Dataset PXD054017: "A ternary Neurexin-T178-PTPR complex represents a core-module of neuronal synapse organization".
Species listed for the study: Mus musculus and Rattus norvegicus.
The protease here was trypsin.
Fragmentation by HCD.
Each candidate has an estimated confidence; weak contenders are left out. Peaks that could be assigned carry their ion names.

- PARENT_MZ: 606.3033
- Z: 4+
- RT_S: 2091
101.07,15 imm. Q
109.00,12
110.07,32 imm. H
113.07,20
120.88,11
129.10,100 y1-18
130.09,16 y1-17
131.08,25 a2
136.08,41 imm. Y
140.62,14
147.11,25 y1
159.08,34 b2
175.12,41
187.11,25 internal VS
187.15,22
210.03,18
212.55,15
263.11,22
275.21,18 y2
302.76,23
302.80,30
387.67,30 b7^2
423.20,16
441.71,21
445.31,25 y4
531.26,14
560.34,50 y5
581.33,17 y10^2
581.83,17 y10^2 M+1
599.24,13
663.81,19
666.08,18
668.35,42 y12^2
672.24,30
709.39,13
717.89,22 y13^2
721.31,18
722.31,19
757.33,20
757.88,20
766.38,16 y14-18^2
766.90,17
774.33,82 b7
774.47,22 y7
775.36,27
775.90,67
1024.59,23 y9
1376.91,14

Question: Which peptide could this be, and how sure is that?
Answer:
- GTDKEQDVDVSSHSYTIN[Deamidated]GLKK - 98%

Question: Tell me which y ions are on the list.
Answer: y1, y2, y4, y5, y7, y9, y10, y12 and y13.